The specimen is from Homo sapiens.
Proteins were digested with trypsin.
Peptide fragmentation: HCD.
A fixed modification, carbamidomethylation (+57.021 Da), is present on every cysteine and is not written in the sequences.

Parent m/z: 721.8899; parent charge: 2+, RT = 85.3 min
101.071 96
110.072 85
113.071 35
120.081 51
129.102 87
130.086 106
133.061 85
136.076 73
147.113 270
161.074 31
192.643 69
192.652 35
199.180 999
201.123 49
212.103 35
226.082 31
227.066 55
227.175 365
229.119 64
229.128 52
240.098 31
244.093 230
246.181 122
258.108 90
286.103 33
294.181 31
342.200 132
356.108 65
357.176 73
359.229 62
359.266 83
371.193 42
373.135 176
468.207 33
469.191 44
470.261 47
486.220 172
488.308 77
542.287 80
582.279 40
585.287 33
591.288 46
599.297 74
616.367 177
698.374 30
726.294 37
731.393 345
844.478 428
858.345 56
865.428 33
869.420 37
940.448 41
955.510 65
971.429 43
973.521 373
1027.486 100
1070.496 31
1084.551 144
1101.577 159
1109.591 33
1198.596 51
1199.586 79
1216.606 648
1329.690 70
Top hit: LLDQQ(+0.98)LDQELVK
Probability correct: 99%
Alternative assignments: none
Modifications: deamidation on Q5 | Molecular formula: C63H107N15O23 | Monoisotopic mass: 1441.7664 Da | Intensity explained: 80% | Bonds covered: 11 of 11 | Source protein: Involucrin (IVL, P07476) | Position in protein: 129-140 | Protein's organism: Homo sapiens
Identified fragments:
mz,ion
147.113,y1+
246.181,y2+
359.266,y3+
488.308,y4+
616.367,y5+
731.393,y6+
844.478,y7+
973.521,y8+
1101.577,y9+
1216.606,y10+
1329.690,y11+
227.175,b2+
342.200,b3+
470.261,b4+
129.102,y1-H2O+
130.086,y1-NH3+
955.510,y8-H2O+
1084.551,y9-NH3+
542.287,y9-H2O++
1198.596,y10-H2O+
1199.586,y10-NH3+
582.279,b5-NH3+
199.180,a2+
201.123,int LD-CO
229.119,int LD
244.093,int DQ
258.108,int QQ(+0.98)
357.176,int LDQ
371.193,int QQ(+0.98)L
373.135,int DQQ(+0.98)
486.220,int LDQQ(+0.98)
101.071,immonium Q